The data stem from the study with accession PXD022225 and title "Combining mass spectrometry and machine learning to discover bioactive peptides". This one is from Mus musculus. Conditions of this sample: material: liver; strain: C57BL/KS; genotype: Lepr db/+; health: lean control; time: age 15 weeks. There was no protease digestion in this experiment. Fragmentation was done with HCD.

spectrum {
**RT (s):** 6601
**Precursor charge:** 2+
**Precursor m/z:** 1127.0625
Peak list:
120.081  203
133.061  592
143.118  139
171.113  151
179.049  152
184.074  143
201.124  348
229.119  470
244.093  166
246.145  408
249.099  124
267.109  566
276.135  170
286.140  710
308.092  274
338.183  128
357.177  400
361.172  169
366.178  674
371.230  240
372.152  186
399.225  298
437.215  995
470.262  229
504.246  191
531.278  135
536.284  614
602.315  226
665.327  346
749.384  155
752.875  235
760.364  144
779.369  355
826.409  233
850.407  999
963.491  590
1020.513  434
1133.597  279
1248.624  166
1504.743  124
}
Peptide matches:
* (ac)-SHVAVENALGLDQQFAGLDLN (very high)
Chemical formula: C98H153N27O34
Theoretical neutral mass: 2252.1073 Da
Error: +1.4 ppm
Share of listed intensity explained: 87%
Bond coverage: 17 of 20
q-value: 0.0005
Protein: ATP-dependent RNA helicase DDX3X (Ddx3x, Q62167)
Residues: 2-22
Order not fixed by the main ion series: S1-H2, G17-L18
Fragment annotation:
m/z 850.41: b8
m/z 437.22: b4
m/z 286.14: int(GLD)
m/z 366.18: b3
m/z 536.28: b5
m/z 133.06: y1
m/z 963.49: b9
m/z 267.11: b2
m/z 229.12: y2-NH3
m/z 1020.51: b10
m/z 246.15: y2
m/z 357.18: int(LDQ)
m/z 779.37: b7
m/z 665.33: b6
m/z 399.23: int(VAVE)
m/z 1133.60: b11
m/z 752.88: b14++
m/z 826.41: b15++
m/z 602.32: y6
m/z 120.08: Imm-F
m/z 372.15: int(DQQ)
m/z 276.14: int(QF)
m/z 361.17: y3
m/z 1248.62: b12
m/z 244.09: int(EN)
m/z 749.38: y7
m/z 171.11: int(VA)
m/z 143.12: int(VA-CO)
m/z 531.28: y5
m/z 338.18: a3
m/z 1504.74: b14
m/z 249.10: b2-H2O